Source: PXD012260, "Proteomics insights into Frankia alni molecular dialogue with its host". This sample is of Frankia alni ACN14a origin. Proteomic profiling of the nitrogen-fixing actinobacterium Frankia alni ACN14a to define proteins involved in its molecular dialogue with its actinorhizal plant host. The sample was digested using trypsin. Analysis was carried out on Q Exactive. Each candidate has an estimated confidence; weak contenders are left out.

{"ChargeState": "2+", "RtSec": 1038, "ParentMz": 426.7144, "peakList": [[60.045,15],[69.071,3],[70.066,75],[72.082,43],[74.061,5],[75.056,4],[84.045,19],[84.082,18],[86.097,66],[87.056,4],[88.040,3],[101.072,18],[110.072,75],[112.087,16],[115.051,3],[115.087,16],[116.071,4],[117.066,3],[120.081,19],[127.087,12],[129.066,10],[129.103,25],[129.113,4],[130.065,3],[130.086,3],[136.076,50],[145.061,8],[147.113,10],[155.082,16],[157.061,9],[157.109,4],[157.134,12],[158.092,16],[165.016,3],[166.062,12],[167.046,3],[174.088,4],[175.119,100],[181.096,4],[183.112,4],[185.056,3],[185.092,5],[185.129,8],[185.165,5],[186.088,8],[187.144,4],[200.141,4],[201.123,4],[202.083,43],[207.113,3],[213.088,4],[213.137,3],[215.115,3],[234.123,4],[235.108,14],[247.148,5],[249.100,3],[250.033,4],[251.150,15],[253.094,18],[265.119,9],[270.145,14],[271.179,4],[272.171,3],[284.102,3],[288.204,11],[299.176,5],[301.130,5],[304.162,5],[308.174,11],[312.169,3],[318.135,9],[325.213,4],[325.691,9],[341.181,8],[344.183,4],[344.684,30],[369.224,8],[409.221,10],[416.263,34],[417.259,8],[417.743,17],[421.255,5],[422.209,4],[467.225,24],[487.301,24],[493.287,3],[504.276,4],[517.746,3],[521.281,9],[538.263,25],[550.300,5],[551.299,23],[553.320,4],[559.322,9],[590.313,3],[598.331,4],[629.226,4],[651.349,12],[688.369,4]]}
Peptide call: SNLAYER (confident)
Cleavages seen: 5 of 6
From protein: Alpha-(1->3)-arabinofuranosyltransferase N-terminal GT-C domain-containing protein (FRAAL1772, Q0RPV5)
Residues: 632-638
Peak annotations:
175.119	y1
304.162	y2
467.225	y3
538.263	y4
651.349	y5
202.083	b2
157.109	y1-H2O
158.092	y1-NH3
185.056	b2-NH3
60.045	a1
174.088	a2
84.045	immonium E-H2O
86.097	immonium L/I
87.056	immonium N
112.087	immonium R-NH3
129.113	immonium R
136.076	immonium Y
Probably mixed in: LHGGGVSGQAGALR (3+), giving b2 251.150, y2 288.204, b3 308.174, y4 416.263, y5 487.301, b6 521.281